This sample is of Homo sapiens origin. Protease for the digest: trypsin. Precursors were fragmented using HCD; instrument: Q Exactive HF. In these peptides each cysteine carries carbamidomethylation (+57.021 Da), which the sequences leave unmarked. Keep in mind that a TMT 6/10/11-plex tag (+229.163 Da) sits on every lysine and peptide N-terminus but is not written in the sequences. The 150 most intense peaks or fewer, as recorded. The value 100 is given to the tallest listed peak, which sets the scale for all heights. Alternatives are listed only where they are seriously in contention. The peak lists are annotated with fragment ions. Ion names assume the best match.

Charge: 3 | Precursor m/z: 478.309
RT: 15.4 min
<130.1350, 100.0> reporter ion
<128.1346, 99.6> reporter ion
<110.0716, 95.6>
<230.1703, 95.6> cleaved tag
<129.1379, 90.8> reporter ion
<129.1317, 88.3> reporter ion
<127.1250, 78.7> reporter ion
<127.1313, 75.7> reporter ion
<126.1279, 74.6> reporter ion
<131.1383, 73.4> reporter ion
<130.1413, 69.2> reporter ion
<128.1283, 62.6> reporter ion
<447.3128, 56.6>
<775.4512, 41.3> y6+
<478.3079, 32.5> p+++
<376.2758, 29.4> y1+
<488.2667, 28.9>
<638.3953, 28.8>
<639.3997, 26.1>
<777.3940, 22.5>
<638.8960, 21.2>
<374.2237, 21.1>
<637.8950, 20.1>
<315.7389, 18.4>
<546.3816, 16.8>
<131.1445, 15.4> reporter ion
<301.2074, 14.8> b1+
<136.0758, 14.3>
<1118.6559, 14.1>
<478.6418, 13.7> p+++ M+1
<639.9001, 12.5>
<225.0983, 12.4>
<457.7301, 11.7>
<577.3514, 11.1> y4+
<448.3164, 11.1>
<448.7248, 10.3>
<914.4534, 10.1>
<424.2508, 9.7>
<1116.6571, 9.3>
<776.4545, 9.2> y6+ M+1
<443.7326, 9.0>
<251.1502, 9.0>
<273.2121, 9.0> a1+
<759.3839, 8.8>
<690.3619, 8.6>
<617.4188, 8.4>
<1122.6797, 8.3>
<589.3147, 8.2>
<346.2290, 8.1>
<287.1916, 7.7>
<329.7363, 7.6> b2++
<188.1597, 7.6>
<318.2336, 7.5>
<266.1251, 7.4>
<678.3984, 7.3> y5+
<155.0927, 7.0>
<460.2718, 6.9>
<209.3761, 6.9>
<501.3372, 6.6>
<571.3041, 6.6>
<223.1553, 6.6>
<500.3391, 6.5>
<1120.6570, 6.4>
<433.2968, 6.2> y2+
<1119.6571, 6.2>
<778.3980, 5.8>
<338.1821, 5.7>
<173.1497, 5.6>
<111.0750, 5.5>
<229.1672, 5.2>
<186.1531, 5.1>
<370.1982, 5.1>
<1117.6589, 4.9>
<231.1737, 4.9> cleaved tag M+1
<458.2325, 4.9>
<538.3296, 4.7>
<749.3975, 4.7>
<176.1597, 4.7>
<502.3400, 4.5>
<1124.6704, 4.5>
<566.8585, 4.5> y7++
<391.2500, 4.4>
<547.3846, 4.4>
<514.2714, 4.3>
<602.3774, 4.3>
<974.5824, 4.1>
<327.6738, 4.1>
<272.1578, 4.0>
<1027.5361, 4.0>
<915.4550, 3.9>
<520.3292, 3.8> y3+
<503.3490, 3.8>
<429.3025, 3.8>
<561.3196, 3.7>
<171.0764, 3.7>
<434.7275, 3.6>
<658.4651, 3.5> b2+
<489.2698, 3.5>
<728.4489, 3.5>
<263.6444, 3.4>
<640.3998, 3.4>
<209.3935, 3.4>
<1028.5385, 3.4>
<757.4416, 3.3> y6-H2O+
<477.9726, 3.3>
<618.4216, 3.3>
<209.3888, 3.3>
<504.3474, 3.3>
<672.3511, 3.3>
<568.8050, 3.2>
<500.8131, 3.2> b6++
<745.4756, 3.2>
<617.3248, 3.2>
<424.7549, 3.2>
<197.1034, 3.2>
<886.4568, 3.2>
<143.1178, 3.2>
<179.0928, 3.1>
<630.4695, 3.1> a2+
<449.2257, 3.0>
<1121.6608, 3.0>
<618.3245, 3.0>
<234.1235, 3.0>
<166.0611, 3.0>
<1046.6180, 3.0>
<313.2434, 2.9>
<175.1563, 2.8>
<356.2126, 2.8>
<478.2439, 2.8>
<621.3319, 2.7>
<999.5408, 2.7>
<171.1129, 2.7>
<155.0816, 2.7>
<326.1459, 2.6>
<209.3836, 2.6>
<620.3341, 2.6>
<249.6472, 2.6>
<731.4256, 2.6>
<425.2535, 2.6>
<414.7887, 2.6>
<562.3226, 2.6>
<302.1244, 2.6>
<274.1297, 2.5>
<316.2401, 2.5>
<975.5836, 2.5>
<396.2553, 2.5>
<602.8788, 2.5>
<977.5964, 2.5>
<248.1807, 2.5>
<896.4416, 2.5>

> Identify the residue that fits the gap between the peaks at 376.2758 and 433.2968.
The spacing comes out at 57.0210. That corresponds to glycine (G), residue mass 57.0215.

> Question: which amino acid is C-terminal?
K, that is, lysine.

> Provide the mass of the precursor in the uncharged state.
From (m/z − 1.00728) × 3 we get 1431.905 Da.

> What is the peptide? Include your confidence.
#1 AKPTGSGK (prob. 0.99)
Probably mixed in: GSNTTSHLHQAVAK (4+, m/z 478.02): 374.2237 -> b2+ | 447.3128 -> y2+ | 488.2667 -> b3+ | 546.3816 -> y3+ | 589.3147 -> b4+ | 617.4188 -> y4+ | 690.3619 -> b5+ | 745.4756 -> y5+ | 777.3940 -> b6+ | 914.4534 -> b7+ | 1027.5361 -> b8+